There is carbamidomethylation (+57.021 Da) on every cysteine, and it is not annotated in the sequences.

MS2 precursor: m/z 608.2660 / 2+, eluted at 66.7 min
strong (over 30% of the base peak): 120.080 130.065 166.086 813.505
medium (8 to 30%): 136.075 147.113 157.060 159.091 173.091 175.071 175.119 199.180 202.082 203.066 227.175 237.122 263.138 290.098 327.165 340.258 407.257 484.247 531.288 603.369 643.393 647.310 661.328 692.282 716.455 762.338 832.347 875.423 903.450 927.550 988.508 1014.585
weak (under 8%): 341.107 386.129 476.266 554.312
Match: YSDPTQWTAF, probability 70%
Precursor neutral mass: 1214.517 Da
Peak annotations: y1 at 166.086 | y2 at 237.122 | b6 at 692.282 | int(PTQ) at 327.165 | immonium F at 120.080 | immonium Y at 136.075 | immonium W at 159.091

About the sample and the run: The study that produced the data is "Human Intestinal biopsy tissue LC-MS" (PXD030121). The sample under study is from Homo sapiens. Sample details: material: colon biopsy tissue; clinical group: severe ulcerative colitis; treatment: none (no infliximab history). Peptides were produced with trypsin as the protease. Data were collected with HCD fragmentation on Orbitrap Exploris 480.